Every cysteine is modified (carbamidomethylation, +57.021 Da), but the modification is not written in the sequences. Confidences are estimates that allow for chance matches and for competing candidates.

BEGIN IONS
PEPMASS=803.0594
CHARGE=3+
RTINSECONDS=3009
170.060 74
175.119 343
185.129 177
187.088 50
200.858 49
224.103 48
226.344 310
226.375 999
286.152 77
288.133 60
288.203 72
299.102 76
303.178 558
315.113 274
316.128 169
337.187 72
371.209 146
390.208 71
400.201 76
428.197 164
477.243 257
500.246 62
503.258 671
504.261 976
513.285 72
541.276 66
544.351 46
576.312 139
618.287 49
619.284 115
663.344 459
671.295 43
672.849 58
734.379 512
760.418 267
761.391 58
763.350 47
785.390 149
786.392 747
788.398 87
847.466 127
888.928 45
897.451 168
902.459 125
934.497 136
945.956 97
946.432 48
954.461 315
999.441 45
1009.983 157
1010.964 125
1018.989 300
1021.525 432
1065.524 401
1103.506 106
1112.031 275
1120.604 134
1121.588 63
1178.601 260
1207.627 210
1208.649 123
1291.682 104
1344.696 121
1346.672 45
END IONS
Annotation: 175.12 = y1; 303.18 = y2; 390.21 = y3; 477.24 = y4; 576.31 = y5; 663.34 = y6; 734.38 = y7; 847.47 = y8; 934.50 = y9; 1021.53 = y10; 1120.60 = y11; 1207.63 = y12; 1344.70 = y13; 672.85 = y13 2+; 897.45 = y17 2+; 954.46 = y18 2+; 1018.99 = y19 2+; 1112.03 = y20 2+; 185.13 = b2; 371.21 = b3; 500.25 = b4; 286.15 = y2-NH3; 888.93 = y17-NH3 2+; 945.96 = y18-NH3 2+; 1009.98 = y19-H2O 2+; 1103.51 = y20-NH3 2+; 288.13 = int WE-CO; 316.13 = int WE
Sequences that fit:
1. ALWENGTYQHSVSSLASVSSQR | 99%
PTMs: none; Elemental formula: C103H159N31O36; Calculated mass: 2406.1564 Da; Explained intensity: 45%; Bond coverage: 17 of 21; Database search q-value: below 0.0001; From protein: Protein FAM83B (FAM83B, Q5T0W9); Taxon: Homo sapiens; Neutral mass: 2406.156 Da

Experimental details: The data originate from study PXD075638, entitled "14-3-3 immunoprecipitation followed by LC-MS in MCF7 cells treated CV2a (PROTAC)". The specimen is from Homo sapiens. Pan-14-3-3 antibody immunoprecipitation from 1 mg lysate on protein A/G magnetic beads, on-bead trypsin digestion, C18 desalting; nanoLC C18 50 cm, 68 min gradient, Orbitrap Exploris 480, DDA HCD positive mode. Sample conditions: strain: MCF7; material: cells; extract: pan-14-3-3 immunoprecipitation. The sample was digested using trypsin. These are HCD spectra acquired on Orbitrap Exploris 480.